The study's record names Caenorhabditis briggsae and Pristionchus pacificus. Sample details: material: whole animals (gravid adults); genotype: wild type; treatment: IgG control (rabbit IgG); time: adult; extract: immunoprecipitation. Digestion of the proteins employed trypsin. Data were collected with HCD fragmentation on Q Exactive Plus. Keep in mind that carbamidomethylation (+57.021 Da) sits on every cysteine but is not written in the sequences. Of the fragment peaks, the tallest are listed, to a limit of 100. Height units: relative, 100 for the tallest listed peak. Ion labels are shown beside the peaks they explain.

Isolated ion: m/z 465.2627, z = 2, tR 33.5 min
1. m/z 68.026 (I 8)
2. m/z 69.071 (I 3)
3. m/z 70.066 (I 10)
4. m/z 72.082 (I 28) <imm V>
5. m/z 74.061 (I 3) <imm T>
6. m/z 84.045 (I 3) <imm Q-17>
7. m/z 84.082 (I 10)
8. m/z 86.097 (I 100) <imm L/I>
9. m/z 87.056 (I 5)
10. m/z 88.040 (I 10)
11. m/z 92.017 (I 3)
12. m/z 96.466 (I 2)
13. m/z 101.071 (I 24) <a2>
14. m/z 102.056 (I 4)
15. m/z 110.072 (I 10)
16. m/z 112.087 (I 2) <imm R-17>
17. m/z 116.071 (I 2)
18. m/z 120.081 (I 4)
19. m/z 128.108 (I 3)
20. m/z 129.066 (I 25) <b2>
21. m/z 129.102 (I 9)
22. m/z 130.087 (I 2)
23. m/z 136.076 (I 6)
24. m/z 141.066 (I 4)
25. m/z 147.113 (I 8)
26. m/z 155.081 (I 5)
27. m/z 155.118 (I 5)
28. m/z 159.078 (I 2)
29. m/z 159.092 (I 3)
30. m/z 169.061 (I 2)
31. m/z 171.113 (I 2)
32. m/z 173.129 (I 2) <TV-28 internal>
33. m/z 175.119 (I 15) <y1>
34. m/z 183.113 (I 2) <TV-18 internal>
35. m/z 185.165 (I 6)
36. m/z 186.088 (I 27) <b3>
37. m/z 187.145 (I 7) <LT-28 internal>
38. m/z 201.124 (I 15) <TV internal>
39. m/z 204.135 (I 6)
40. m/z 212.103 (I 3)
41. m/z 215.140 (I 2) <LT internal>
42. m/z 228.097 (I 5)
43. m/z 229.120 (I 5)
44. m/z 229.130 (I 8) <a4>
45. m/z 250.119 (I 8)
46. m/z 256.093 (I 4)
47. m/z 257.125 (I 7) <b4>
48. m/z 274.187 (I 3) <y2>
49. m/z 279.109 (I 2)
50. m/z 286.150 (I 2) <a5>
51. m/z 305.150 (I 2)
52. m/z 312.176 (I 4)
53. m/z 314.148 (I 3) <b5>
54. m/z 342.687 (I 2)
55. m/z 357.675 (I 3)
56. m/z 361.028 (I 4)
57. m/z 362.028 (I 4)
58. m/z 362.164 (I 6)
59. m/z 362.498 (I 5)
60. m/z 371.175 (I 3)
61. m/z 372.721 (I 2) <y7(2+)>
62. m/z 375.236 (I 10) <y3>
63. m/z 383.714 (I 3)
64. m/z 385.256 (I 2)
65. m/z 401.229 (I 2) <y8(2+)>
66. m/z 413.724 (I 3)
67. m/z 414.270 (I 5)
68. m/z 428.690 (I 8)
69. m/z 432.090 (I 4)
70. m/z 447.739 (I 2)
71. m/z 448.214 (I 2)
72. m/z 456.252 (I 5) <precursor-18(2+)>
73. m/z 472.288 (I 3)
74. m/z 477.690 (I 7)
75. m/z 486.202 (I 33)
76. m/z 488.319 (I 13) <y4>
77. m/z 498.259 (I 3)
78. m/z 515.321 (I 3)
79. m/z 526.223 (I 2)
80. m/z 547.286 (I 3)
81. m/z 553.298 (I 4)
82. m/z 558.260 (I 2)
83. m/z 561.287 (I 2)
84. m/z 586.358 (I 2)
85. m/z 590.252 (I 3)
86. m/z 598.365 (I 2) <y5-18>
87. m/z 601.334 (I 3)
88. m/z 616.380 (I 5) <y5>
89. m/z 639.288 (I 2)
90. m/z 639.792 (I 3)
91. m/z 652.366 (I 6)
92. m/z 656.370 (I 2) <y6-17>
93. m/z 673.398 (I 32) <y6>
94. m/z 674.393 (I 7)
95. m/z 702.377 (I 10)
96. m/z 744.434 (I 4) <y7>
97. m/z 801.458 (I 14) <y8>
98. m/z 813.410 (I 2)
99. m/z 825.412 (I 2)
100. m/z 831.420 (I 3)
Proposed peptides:
* GAGAGQLTVR: very high, 99%
Elemental formula: C38H68N14O13
Error: +2.0 ppm
Matched intensity: 53%
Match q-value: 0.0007
Precursor neutral mass: 928.511 Da
Order not fixed by the main ion series: G1-A2